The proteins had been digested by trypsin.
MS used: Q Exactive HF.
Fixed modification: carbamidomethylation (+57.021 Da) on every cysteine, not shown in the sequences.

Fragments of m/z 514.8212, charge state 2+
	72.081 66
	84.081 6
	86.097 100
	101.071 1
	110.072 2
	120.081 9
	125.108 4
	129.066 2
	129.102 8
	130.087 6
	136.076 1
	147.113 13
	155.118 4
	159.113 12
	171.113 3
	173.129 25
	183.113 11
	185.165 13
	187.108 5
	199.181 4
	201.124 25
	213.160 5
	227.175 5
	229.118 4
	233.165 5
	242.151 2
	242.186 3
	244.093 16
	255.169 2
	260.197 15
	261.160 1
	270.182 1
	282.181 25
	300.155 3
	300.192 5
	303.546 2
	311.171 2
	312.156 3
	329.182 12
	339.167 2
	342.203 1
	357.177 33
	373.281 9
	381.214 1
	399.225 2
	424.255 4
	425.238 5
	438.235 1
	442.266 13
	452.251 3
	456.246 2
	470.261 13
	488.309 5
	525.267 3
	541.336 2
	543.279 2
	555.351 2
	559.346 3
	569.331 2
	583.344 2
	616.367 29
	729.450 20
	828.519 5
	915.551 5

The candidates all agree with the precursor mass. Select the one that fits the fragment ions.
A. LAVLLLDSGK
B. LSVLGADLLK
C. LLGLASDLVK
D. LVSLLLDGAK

B (LSVLGADLLK).

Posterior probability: 99%
Peak identities: 72.081: Imm-V | 84.081: Imm-K-NH3 | 86.097: Imm-L/I | 101.071: internal GA-CO | 129.066: internal GA | 129.102: y_1-H2O+ | 130.087: y_1-NH3+ | 147.113: y_1+ | 159.113: internal SV-CO | 171.113: internal LG | 173.129: a_2+ | 183.113: b_2-H2O+ | 185.165: internal VL-CO | 187.108: internal SV | 199.181: internal LL-CO | 201.124: b_2+ | 213.160: internal VL | 227.175: internal LL | 229.118: internal DL | 242.151: internal LGA | 242.186: y_2-H2O+ | 244.093: internal GAD | 260.197: y_2+ | 270.182: internal VLG | 282.181: b_3-H2O+ | 300.155: internal ADL | 300.192: b_3+ | 342.203: internal DLL | 357.177: internal LGAD | 373.281: y_3+ | 488.309: y_4+ | 541.336: b_6+ | 559.346: y_5+ | 616.367: y_6+ | 729.450: y_7+ | 828.519: y_8+ | 915.551: y_9+